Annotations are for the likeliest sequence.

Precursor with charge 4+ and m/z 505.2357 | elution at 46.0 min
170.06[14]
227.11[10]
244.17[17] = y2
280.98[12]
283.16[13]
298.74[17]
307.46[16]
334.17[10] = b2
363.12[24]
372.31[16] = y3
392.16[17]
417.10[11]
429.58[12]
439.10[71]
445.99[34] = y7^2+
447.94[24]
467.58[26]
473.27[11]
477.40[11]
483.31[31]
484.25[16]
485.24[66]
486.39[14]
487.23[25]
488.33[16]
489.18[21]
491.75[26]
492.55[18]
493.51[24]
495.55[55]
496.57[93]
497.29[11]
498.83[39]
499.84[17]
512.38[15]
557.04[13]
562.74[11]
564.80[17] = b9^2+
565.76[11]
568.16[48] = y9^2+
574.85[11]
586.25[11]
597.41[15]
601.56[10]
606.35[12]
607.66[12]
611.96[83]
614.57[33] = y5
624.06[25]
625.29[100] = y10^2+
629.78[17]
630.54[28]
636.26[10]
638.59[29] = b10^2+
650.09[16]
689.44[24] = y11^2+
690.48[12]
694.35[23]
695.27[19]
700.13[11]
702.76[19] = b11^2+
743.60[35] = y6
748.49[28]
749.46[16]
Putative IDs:
  WM(ox)HGLENDEFEIEKPK (prob. 0.99)
Modifications: oxidation on M2 | Theoretical neutral mass: 2016.9251 Da | Share of listed intensity explained: 25% | Backbone bonds with an ion: 9 of 15 | Source protein: Chromodomain-helicase-DNA-binding protein 6 (CHD6, Q8TD26) | Residues: 1946-1961 | Species: Homo sapiens | Neutral mass: 2016.914 Da

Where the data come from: Sample organism: Homo sapiens. The proteins underwent trypsin digestion. Fragment spectra were generated by CID and measured on LTQ Orbitrap Velos. The fragment scans are low resolution (about ±0.5 m/z).